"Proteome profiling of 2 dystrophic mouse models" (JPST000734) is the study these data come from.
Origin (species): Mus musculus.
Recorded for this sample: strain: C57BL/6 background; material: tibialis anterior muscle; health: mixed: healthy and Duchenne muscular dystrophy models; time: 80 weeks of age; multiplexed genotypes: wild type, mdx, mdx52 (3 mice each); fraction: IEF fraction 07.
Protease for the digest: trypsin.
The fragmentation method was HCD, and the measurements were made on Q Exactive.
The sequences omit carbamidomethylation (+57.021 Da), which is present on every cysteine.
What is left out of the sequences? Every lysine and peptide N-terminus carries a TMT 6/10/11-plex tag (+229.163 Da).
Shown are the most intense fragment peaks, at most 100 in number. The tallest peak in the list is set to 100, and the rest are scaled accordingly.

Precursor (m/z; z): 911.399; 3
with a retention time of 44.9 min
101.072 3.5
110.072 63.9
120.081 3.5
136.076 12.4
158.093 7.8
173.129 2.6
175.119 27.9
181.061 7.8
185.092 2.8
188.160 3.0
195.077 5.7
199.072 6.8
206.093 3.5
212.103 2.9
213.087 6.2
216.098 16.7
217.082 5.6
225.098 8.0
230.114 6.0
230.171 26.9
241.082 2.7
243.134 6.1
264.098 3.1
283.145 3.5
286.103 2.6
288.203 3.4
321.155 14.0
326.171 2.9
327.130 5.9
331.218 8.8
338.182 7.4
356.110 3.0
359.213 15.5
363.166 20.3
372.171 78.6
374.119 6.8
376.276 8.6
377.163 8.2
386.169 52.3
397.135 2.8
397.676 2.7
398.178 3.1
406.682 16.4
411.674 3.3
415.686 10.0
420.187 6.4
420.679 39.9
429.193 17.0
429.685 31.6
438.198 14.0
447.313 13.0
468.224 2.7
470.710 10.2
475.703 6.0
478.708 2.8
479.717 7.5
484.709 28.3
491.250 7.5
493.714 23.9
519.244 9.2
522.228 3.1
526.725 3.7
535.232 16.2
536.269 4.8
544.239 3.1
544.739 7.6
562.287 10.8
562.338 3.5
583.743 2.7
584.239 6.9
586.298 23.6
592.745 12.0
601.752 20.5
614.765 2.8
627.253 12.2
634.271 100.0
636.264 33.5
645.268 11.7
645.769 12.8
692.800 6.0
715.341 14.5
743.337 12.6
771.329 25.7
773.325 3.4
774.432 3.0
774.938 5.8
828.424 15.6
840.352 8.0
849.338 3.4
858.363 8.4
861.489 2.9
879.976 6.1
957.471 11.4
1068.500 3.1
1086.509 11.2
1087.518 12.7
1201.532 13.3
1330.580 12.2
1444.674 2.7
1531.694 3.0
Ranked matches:
- ECDHSQTDSLEDEEIETFYR (confident, 99%)
PTMs: only the fixed ones
Calculated mass: 2731.1758 Da
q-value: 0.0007
Neutral mass: 2731.175 Da
Peak assignments: 175.119 y1 +R; 338.182 y2 +Y; 586.298 y4 +TF; 715.341 y5 +E; 828.424 y6 +I; 957.471 y7 +E; 1086.509 y8 +E; 1201.532 y9 +D; 1330.580 y10 +E; 359.213 b1 +E; 519.244 b2 +C; 634.271 b3 +D; 771.329 b4 +H; 386.169 b4²⁺; 858.363 b5 +S; 429.685 b5²⁺; 493.714 b6²⁺ +Q; 544.239 b7²⁺ +T; 601.752 b8²⁺ +D; 645.268 b9²⁺ +S; 158.093 y1-NH3; 321.155 y2-NH3; 468.224 y3-NH3; 1068.500 y8-H2O; 377.163 b4-H2O²⁺; 840.352 b5-H2O; 420.679 b5-H2O²⁺; 484.709 b6-H2O²⁺; 535.232 b7-H2O²⁺; 592.745 b8-H2O²⁺; 636.264 b9-H2O²⁺; 692.800 b10-H2O²⁺; 331.218 a1; 491.250 a2; 743.337 a4; 199.072 internal TD-H2O; 212.103 internal QT-H2O; 216.098 internal SQ; 217.082 internal TD; 225.098 internal HS; 230.114 internal QT; 243.134 internal LE; 356.110 internal EDE-H2O; 374.119 internal EDE; 101.072 Q immonium; 110.072 H immonium; 120.081 F immonium; 136.076 Y immonium; 230.171 tag ion; 645.769 b9²⁺ M+1; 1087.518 y8 M+1